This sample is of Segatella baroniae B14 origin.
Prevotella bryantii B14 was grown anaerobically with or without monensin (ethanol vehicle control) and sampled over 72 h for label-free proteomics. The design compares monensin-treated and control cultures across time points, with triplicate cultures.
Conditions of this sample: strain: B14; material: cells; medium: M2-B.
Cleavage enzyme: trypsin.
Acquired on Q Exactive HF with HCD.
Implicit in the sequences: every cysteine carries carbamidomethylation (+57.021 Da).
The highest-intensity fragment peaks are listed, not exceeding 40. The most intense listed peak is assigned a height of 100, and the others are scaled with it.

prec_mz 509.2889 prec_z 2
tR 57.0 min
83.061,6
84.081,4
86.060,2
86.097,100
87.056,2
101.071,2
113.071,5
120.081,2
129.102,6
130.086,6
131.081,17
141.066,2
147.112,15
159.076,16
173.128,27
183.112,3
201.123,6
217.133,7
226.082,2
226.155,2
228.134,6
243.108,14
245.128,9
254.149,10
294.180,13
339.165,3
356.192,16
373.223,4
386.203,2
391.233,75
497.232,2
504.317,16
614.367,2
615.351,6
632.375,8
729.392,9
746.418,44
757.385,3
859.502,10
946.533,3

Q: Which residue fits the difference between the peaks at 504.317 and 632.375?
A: They sit 128.058 apart, and that matches glutamine (Q) (residue mass 128.059).

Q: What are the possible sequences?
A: {"ASINQLPFK": 0.99}

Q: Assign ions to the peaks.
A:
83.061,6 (?)
84.081,4 (Imm-K-NH3)
86.060,2 (?)
86.097,100 (Imm-L/I)
87.056,2 (Imm-N)
101.071,2 (Imm-Q)
113.071,5 (?)
120.081,2 (Imm-F)
129.102,6 (y1-H2O)
130.086,6 (y1-NH3)
131.081,17 (a2)
141.066,2 (b2-H2O)
147.112,15 (y1)
159.076,16 (b2)
173.128,27 (internal SI-CO)
183.112,3 (internal SI-H2O)
201.123,6 (internal SI)
217.133,7 (internal PF-CO)
226.082,2 (?)
226.155,2 (?)
228.134,6 (internal IN)
243.108,14 (internal NQ)
245.128,9 (internal PF)
254.149,10 (b3-H2O)
294.180,13 (y2)
339.165,3 (?)
356.192,16 (internal INQ)
373.223,4 (y3-H2O)
386.203,2 (b4)
391.233,75 (y3)
497.232,2 (b5-NH3)
504.317,16 (y4)
614.367,2 (?)
615.351,6 (y5-NH3)
632.375,8 (y5)
729.392,9 (y6-NH3)
746.418,44 (y6)
757.385,3 (?)
859.502,10 (y7)
946.533,3 (y8)